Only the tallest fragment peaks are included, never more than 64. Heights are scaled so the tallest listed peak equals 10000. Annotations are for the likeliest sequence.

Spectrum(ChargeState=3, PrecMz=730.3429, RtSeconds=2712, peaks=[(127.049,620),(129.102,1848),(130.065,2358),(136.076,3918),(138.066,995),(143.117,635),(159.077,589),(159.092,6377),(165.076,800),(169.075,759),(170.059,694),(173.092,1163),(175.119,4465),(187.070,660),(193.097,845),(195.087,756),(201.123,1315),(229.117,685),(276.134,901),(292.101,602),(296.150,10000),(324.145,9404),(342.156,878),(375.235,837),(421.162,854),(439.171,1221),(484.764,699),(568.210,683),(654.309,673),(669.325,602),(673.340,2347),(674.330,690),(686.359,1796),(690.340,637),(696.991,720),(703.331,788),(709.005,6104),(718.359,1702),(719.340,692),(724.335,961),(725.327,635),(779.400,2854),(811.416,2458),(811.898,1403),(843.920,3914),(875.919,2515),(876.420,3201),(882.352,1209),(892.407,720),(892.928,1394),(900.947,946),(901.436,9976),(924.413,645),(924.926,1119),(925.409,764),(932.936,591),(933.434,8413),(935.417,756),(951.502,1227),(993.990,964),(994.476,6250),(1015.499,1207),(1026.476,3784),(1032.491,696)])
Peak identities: 175.119 y(1) +R, 718.359 y(12)++, 875.919 y(14)++ +EW, 933.434 y(15)++ +N(+0.98), 1026.476 y(16)++ +W, 324.145 b(2) +HW, 439.171 b(3) +N(+0.98), 568.210 b(4) +E, 882.352 b(7) +WGA, 1015.499 y(8)-NH3, 686.359 y(12)-CH4SO++, 843.920 y(14)-CH4SO++, 901.436 y(15)-CH4SO++, 924.926 y(15)-NH3++, 994.476 y(16)-CH4SO++, 421.162 b(3)-H2O, 296.150 a(2), 709.005 parent-CH4SO+++, 724.335 parent-H2O+++, 201.123 int SL, 276.134 int FQ, 159.092 imm W, 876.420 y(14)++ iso1
Ranked matches:
- HWN(+0.98)EWGAFQPQ(+0.98)M(+15.99)QSLRR [0.45]
- HWN(+0.98)EWGAFQPQM(+15.99)Q(+0.98)SLRR [0.40]
The doubt is over which residue is modified.
Protein match: Beta-crystallin B1 (CRYBB1, P53674) | Measured neutral mass: 2188.007 Da

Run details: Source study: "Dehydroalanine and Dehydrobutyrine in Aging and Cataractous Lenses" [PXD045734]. Sample species: Homo sapiens. Protein cleavage by trypsin. Acquisition details: instrument Q Exactive, fragmentation HCD.